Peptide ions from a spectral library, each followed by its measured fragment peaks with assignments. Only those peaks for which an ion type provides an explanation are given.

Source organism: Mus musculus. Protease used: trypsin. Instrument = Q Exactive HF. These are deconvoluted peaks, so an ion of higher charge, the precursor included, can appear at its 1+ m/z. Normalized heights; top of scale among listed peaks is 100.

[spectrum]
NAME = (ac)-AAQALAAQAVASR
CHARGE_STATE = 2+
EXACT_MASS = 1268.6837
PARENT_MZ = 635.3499
  172.108 [1] <internal AQ-28>
  175.119 [7] <y1>
  185.092 [22] <b2>
  185.128 [1] <internal AL>
  200.103 [39] <internal AQ>
  258.145 [1] <internal VAS>
  262.151 [7] <y2>
  271.141 [11] <internal AQA>
  313.151 [58] <b3>
  333.188 [18] <y3>
  342.177 [3] <internal AAQA>
  367.161 [5] <b4-17>
  384.188 [86] <b4>
  432.256 [11] <y4>
  497.272 [25] <b5>
  503.293 [13] <y5>
  568.310 [15] <b6>
  614.332 [1] <y6-17>
  631.352 [22] <y6>
  702.389 [65] <y7>
  773.427 [100] <y8>
  838.442 [7] <b9>
  886.511 [71] <y9>
  957.548 [55] <y10>
  1067.594 [4] <y11-18>
  1068.582 [4] <y11-17>
  1085.609 [2] <y11>
ID confidence: 99%

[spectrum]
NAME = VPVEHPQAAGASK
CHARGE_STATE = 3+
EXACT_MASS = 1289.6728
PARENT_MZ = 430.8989
  147.113 [8] <y1>
  169.134 [12] <a2>
  197.129 [7] <b2>
  216.135 [2] <y2-18>
  226.119 [5] <internal PQ>
  234.145 [8] <y2>
  235.119 [1] <internal HP>
  239.114 [1] <internal EH-28>
  249.098 [5] <internal EH-18>
  267.109 [9] <internal EH>
  297.156 [1] <internal PQA>
  326.171 [6] <internal PVE>
  356.685 [3] <y8-17(2+)>
  362.205 [4] <y4>
  366.178 [7] <internal VEH>
  433.241 [4] <y5>
  463.231 [12] <internal PVEH>
  504.278 [12] <y6>
  615.312 [1] <y7-17>
  632.338 [6] <y7>
  729.390 [73] <y8>
  866.450 [10] <y9>
  977.482 [2] <y10-18>
  995.493 [11] <y10>
  1094.560 [22] <y11>
  1191.613 [100] <y12>
ID confidence: 99%

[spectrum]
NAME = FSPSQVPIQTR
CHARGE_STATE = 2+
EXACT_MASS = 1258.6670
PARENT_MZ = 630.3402
  157.097 [3] <internal SP-28>
  175.119 [3] <y1>
  185.092 [4] <internal SP>
  197.128 [2] <internal VP>
  200.139 [2] <internal QV-28>
  207.113 [6] <a2>
  216.098 [2] <internal SQ>
  228.134 [2] <internal QV>
  235.108 [3] <b2>
  295.140 [10] <internal PSQ-18>
  313.150 [19] <internal PSQ>
  400.182 [2] <internal SPSQ>
  412.219 [11] <internal PSQV>
  614.362 [100] <y5>
  713.430 [24] <y6>
  841.490 [13] <y7>
  928.518 [19] <y8>
  1008.548 [3] <y9-17>
  1025.574 [58] <y9>
ID confidence: 99%

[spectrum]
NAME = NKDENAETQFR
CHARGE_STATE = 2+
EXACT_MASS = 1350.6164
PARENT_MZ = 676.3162
  175.119 [4] <y1>
  226.119 [14] <b2-17>
  243.145 [4] <b2>
  358.172 [2] <b3>
  450.247 [2] <y3>
  470.187 [2] <b4-17>
  487.218 [2] <b4>
  551.295 [4] <y4>
  680.335 [8] <y5>
  751.373 [7] <y6>
  865.415 [18] <y7>
  994.457 [15] <y8>
  1109.486 [51] <y9>
  1237.583 [10] <y10>
  1351.622 [100] <precursor>
ID confidence: 99%

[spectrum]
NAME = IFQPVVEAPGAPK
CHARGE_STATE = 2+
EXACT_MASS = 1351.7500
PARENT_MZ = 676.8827
  147.113 [4] <y1>
  155.081 [1] <internal PG>
  169.134 [5] <internal PV-28>
  197.129 [3] <internal PV>
  226.155 [2] <y2-18>
  233.165 [20] <a2>
  244.165 [3] <y2>
  261.160 [19] <b2>
  276.134 [7] <internal FQ>
  325.186 [2] <internal QPV>
  389.217 [12] <b3>
  469.276 [25] <y5>
  482.776 [10] <y10(2+)>
  496.276 [3] <internal PVVEA>
  540.314 [6] <y6>
  669.356 [15] <y7>
  768.426 [14] <y8>
  964.546 [100] <y10>
  1074.596 [24] <y11-18>
ID confidence: 99%